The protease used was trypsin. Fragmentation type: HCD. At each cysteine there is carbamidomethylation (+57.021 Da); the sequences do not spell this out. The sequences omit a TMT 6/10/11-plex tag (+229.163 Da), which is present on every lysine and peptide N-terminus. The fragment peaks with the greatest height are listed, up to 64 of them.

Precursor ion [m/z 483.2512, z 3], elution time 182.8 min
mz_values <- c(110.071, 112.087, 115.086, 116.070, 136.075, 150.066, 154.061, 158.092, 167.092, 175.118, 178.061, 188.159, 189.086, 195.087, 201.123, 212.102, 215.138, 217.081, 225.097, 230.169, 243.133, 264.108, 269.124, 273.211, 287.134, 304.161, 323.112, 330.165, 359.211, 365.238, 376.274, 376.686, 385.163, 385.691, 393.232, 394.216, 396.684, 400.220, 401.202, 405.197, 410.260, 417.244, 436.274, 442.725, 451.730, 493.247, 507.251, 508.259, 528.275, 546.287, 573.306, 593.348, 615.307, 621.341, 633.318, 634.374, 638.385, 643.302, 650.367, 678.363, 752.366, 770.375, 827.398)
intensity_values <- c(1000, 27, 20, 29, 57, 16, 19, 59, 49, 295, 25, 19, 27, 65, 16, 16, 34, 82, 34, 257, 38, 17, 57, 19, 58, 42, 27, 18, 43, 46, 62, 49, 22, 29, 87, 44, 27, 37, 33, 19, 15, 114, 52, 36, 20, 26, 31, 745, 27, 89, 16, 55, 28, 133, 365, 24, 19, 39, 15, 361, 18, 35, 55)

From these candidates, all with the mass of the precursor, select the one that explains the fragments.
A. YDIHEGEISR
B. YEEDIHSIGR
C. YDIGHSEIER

Choose C, YDIGHSEIER. Count the b and y ions that match: 5 for A, 2 for B and 13 for C.

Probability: 99%
Fragment matches:
110.071: imm(H)
508.259: b2
633.318: y5
678.363: b4
175.118: y1
230.169: intact tag
621.341: b3
417.244: y3
546.287: y4
393.232: b1
217.081: SE internal
195.087: GH internal
158.092: y1-NH3
287.134: y2-NH3
136.075: imm(Y)
827.398: y7
593.348: a3
167.092: GH-CO internal
376.686: y6-H2O^2
365.238: a1
304.161: y2
243.133: EI internal
400.220: y3-NH3
442.725: b6-H2O^2
770.375: y6
215.138: EI-CO internal
225.097: HS internal
507.251: b7-H2O^2
385.691: y6^2
615.307: y5-H2O
189.086: SE-CO internal
112.087: imm(R-NH3)
528.275: y4-H2O
451.730: b6^2
405.197: y7-H2O^2
752.366: y6-H2O
330.165: SEI internal
650.367: a4